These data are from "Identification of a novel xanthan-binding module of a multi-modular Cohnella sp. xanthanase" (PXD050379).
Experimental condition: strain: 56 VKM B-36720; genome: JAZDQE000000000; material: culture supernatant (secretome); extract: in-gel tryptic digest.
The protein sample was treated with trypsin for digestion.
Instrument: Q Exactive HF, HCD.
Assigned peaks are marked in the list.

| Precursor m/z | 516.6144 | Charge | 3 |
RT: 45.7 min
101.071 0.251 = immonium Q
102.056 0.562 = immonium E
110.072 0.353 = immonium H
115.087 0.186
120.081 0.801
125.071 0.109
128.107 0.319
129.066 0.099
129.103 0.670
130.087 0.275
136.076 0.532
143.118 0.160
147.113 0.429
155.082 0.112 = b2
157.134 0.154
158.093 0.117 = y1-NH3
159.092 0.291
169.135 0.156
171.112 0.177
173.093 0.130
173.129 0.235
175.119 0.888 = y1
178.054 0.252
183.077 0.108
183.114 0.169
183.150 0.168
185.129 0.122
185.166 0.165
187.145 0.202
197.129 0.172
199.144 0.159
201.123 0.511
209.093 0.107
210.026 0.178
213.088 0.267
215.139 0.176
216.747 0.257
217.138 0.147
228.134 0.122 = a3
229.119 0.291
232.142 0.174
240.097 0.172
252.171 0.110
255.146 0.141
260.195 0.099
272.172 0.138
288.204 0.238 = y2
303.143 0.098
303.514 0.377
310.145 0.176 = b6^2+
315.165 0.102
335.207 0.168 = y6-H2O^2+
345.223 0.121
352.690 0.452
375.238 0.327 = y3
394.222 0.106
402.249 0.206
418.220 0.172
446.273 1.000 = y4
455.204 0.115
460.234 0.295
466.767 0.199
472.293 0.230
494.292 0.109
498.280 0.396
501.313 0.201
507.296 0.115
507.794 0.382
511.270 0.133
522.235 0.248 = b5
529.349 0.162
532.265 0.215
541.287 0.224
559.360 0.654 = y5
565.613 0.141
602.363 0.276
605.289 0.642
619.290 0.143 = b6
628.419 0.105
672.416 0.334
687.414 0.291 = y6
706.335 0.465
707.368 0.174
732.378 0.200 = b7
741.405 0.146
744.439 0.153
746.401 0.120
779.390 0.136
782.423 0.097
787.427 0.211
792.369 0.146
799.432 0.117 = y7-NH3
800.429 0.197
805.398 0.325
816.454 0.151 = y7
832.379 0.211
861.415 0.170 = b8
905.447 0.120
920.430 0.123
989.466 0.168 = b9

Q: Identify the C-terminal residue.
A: Arginine (R).

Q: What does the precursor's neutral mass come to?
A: With 1.00728 as the proton mass, (m/z − 1.00728) × 3 = 1546.821 Da.

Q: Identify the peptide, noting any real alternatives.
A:
* GPTHEPIEQLASIR, very strong